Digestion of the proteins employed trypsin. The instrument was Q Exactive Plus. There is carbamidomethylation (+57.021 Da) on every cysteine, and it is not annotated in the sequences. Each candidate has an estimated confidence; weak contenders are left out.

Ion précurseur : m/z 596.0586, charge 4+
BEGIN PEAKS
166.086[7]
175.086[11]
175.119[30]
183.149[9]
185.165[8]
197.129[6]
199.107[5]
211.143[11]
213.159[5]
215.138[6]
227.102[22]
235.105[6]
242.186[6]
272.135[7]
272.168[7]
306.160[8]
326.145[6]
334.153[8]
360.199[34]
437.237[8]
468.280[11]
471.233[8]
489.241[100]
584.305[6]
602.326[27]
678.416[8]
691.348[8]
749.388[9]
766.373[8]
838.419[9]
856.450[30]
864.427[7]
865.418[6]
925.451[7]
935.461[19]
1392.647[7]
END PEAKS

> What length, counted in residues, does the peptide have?
It has 20 residues.

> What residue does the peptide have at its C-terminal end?
That is arginine (R).

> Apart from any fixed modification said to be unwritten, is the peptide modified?
None to report.

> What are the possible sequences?
  KLPEPLFTNDKYADFIEANR (99%)

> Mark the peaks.
175.119  y1
183.149  int LP-CO
199.107  int PE-CO
211.143  int LP
227.102  int PE
235.105  int YA
242.186  b2
272.135  y2-NH3
360.199  y3
437.237  int LPEP
468.280  b4
471.233  y4-H2O
489.241  y4
584.305  int PEPLF
602.326  y5
678.416  b6
749.388  y6
864.427  y7
935.461  y8